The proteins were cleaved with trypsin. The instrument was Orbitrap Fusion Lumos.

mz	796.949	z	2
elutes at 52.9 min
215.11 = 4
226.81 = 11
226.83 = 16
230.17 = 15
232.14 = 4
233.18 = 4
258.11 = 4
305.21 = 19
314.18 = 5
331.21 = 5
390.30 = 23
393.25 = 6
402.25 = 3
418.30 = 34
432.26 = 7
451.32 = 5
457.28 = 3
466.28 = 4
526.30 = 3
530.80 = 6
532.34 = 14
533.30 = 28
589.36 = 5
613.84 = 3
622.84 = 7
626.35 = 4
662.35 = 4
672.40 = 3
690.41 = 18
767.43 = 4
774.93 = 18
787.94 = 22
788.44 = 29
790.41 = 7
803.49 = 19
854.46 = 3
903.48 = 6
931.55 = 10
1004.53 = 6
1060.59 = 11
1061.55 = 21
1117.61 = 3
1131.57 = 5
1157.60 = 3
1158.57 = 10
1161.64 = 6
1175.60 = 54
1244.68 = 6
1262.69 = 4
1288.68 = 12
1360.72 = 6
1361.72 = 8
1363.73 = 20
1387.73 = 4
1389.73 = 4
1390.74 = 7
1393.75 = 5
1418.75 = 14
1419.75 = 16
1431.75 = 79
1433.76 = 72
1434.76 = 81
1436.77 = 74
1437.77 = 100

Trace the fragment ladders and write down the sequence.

The precursor ion (m/z 796.949, charge 2+) has a neutral mass of 1591.883 Da.

In the y series, reading runs from the C-terminus and begins at water plus a proton (19.018):
y2 232.14: +213.12 = a mass that would fit G + R, or N + V
y3 331.21: +99.07 = V
y4 432.26: +101.05 = T
y5 533.30: +101.04 = T
y6 662.35: +129.05 = E
y7 790.41: +128.06 = Q
y8 903.48: +113.07 = L/I
y9 1004.53: +101.05 = T
y10 1061.55: +57.02 = G
y11 1175.60: +114.05 = N
Subtracting the last y ion from MH+: 417.29 = L/I with the terminal +304.21

From the N-terminus, the b series, with one proton (1.007) as its origin:
b1 418.30: +417.29 = L/I with the terminal +304.21
b2 532.34: +114.04 = N
b3 589.36: +57.02 = G
b4 690.41: +101.05 = T
b5 803.49: +113.08 = L/I
b6 931.55: +128.06 = Q
b7 1060.59: +129.04 = E
b8 1161.64: +101.05 = T
b9 1262.69: +101.05 = T
Subtract the last b ion from the whole peptide (MH+, less water): 312.19 = maybe R + R

So far the sequence reads (tmtpro)-LNGTLQETTV[213.12], with masses in place of the unread parts. I and L are not distinguished.

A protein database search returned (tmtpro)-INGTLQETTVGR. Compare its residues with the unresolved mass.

The gap of 213.12 is GR, calculated 213.123.
Peptide mass: 1591.885 Da (calculated).

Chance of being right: 99%
Marked peaks: 215.11 -> y2-NH3, 232.14 -> y2, 305.21 -> tag ion, 314.18 -> y3-NH3, 331.21 -> y3, 390.30 -> a1, 418.30 -> b1, 432.26 -> y4, 532.34 -> b2, 533.30 -> y5, 589.36 -> b3, 662.35 -> y6, 672.40 -> b4-H2O, 690.41 -> b4, 787.94 -> precursor-H2O 2+, 788.44 -> precursor-NH3 2+, 790.41 -> y7, 803.49 -> b5, 903.48 -> y8, 931.55 -> b6, 1004.53 -> y9, 1060.59 -> b7, 1061.55 -> y10, 1158.57 -> y11-NH3, 1161.64 -> b8, 1175.60 -> y11, 1244.68 -> b9-H2O, 1262.69 -> b9